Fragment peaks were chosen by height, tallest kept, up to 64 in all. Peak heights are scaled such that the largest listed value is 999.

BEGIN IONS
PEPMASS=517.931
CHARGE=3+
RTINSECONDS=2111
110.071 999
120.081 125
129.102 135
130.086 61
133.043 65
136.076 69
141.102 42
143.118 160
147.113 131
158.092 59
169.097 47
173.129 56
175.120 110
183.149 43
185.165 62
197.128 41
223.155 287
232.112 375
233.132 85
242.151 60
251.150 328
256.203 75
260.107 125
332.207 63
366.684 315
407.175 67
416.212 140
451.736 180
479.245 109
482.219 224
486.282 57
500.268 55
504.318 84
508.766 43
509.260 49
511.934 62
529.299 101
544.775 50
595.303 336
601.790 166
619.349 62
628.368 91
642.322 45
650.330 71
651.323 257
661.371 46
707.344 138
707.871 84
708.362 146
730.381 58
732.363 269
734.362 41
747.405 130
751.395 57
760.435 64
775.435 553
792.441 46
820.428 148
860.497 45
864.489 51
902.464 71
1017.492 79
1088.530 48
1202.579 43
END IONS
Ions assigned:
110.071	imm(H)
120.081	imm(F)
133.043	imm(C(cam))
158.092	y1-NH3
175.120	y1
223.155	a2
251.150	b2
332.207	b3-H2O
366.684	y5 2+
451.736	y7 2+
479.245	b9 2+
482.219	y3
511.934	parent-H2O 3+
544.775	y9 2+
595.303	y4
601.790	y10 2+
642.322	y11-H2O 2+
650.330	b6
651.323	y11 2+
707.344	b7
707.871	y12 2+
732.363	y5
792.441	a8
820.428	b8
902.464	y7
1017.492	y8
1088.530	y9
1202.579	y10
Interpretation: HLVNADGLHLFC[Carbamidomethyl]R (90%)
Molecular formula: C68H106N22O18S | Bond coverage: 11 of 12 | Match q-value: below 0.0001 | From protein: Monoglyceride lipase (mgll, A0A2U9BYP7) | Taxon: Scophthalmus maximus | Observed mass: 1550.771 Da
Apparently also in the isolation window: C[Carbamidomethyl]VFVIGPDK [z=2] - y1 147.113, b2 260.107, b3 407.175, y4 416.212, y5 529.299, y6 628.368, y7 775.435

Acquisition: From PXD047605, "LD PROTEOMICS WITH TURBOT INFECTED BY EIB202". Derived from Scophthalmus maximus. The sample: material: liver lipid droplets; time: 48 hours post-injection; treatment: PBS injection (control). The digest was prepared with trypsin. Fragmentation by HCD; spectra measured on Q Exactive HF.